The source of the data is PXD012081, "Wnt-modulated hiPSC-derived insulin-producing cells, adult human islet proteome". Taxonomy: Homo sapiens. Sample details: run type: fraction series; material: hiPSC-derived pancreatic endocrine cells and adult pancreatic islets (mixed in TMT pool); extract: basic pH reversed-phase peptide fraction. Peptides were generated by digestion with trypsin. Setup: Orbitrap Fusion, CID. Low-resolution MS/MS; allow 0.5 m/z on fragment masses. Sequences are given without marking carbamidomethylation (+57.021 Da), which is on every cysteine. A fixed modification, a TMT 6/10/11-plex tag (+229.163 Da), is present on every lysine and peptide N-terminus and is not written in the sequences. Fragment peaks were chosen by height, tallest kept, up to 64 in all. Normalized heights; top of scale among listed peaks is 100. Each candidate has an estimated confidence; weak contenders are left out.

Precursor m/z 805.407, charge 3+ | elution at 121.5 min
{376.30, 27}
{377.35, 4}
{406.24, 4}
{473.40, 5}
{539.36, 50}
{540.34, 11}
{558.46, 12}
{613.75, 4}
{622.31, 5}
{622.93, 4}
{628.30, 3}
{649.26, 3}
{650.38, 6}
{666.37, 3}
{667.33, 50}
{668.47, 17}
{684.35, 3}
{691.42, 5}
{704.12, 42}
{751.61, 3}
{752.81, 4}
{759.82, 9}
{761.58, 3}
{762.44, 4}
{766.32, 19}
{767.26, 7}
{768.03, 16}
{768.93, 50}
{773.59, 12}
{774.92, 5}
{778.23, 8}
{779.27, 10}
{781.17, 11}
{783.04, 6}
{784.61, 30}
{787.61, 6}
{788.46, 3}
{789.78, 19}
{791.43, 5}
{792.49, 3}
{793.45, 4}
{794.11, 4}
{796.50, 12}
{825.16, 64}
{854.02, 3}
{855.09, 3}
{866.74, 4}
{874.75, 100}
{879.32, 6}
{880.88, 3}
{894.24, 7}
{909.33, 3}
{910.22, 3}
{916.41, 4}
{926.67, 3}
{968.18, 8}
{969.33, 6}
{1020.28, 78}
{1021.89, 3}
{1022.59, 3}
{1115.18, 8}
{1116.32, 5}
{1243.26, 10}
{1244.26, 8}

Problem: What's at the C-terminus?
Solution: K = lysine.

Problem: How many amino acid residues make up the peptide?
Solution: Peptide length = 15 residues.

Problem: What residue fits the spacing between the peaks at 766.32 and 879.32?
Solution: Gap 113.00: leucine or isoleucine (L/I), residue mass 113.08.

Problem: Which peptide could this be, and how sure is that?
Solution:
* M[Oxidation]ANEYNFQYELVQYK	0.99

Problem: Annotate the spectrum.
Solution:
  874.75 b_12++
  1020.28 b_14++
  825.16 b_11++
  539.36 y_2
  667.33 y_3
  704.12 b_9++
  376.30 y_1
  766.32 y_4
  668.47 y_3 iso1
  768.03 b_10++
  558.46 b_7++
  540.34 y_2 iso1
  781.17 y_10++
  1243.26 b_8
  759.82 b_10-H2O++ or b_10-NH3++
  1244.26 b_8 iso1
  968.18 b_6
  767.26 y_4 iso1
  879.32 y_5
  969.33 b_6 iso1
  622.31 b_8++
  377.35 y_1 iso1
  649.26 y_3-H2O